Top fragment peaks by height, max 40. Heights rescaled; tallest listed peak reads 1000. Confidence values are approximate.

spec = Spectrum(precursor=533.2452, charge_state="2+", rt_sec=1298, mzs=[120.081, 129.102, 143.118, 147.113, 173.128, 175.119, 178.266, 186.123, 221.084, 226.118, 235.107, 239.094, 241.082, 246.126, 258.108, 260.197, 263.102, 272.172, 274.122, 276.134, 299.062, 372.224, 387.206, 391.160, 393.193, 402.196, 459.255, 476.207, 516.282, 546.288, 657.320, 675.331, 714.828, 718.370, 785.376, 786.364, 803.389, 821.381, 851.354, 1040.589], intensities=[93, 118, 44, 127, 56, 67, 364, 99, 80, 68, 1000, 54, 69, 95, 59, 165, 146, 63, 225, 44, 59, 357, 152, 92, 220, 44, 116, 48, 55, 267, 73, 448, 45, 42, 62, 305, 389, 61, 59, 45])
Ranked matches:
* DFQESSPQK: 99%
Mods: none
Formula: C45H68N12O18
Theoretical neutral mass: 1064.4775 Da
Precursor mass error: -1.5 ppm
Explained intensity: 67%
Backbone bonds with an ion: 6 of 8
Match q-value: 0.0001
Source protein: Microtubule associated protein 1A (MAP1A, A0A096NSP2)
Assigned peaks:
- y(1), 147.11
- y(3), 372.22
- y(4), 459.26
- y(5), 546.29
- y(6), 675.33
- y(7), 803.39
- y(7)++, 402.20
- b(2), 263.10
- b(3), 391.16
- y(1)-H2O, 129.10
- y(6)-H2O, 657.32
- y(7)-H2O, 785.38
- y(7)-NH3, 786.36
- y(7)-H2O++, 393.19
- a(2), 235.11
- int PQ, 226.12
- int QE, 258.11
- int FQ, 276.13
- immonium F, 120.08

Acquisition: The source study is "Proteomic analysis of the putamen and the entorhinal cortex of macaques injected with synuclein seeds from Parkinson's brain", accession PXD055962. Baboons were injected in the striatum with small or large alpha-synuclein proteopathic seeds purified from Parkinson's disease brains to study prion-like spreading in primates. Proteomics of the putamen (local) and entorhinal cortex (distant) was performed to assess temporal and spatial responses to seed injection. The sample: organism: Papio (baboon). Digestion was done with trypsin. Fragment spectra were generated by HCD and measured on Orbitrap Fusion Lumos.